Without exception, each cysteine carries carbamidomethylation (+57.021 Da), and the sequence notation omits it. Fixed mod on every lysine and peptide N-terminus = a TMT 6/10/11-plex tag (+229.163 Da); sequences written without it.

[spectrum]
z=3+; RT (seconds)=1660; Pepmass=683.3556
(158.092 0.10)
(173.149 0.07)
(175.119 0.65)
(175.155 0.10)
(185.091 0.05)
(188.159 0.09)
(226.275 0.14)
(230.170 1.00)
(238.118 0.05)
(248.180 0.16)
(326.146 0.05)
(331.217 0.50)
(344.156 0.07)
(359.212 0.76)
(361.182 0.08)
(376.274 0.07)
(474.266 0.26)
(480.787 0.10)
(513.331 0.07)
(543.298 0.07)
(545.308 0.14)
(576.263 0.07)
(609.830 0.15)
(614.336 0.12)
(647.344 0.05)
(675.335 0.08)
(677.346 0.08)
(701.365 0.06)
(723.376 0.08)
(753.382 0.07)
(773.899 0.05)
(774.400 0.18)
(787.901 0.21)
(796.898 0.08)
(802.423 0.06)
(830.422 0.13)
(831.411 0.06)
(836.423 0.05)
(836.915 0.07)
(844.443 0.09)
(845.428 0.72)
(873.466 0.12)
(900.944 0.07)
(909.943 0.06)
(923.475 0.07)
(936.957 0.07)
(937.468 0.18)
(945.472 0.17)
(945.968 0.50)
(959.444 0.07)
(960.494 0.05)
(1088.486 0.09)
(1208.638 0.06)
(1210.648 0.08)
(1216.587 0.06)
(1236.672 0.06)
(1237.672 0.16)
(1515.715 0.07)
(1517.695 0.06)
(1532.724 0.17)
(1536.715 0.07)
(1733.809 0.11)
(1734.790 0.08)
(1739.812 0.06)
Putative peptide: EPSASEEEKELGER
Certainty: high, 99%
Close rivals: none found
Molecular formula: C80[13C]8H144N20[15N]2O33
Error: -1.2 ppm
Observed mass: 2047.045 Da
Order not fixed by the main ion series: G12-E13
Annotation:
| m/z | ion |
|---|---|
| 175.12 | y1 |
| 361.18 | y3 |
| 474.27 | y4 |
| 480.79 | y6++ |
| 545.31 | y7++ |
| 609.83 | y8++ |
| 753.38 | y11++ |
| 796.90 | y12++ |
| 845.43 | y13++ |
| 359.21 | b1 |
| 543.30 | b3 |
| 614.34 | b4 |
| 701.37 | b5 |
| 959.44 | b7 |
| 1088.49 | b8 |
| 723.38 | b9++ |
| 787.90 | b10++ |
| 844.44 | b11++ |
| 937.47 | b13++ |
| 158.09 | y1-NH3 |
| 344.16 | y3-NH3 |
| 836.42 | y13-H2O++ |
| 836.92 | y13-NH3++ |
| 331.22 | a1 |
| 677.35 | precursor-H2O+++ |
| 185.09 | PS internal |
| 230.17 | cleaved tag |

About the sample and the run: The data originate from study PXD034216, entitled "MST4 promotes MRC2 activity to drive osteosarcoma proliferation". The sample was sourced from Homo sapiens. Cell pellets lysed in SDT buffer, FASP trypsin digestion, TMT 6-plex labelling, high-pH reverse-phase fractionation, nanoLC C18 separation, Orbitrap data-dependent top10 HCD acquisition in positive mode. Recorded for this sample: strain: SaOS-2; material: osteosarcoma cells; tmt mix: MST4 overexpression and empty vector control, three replicates each. The digest was prepared with trypsin. Instrument and fragmentation method: Orbitrap Fusion, HCD.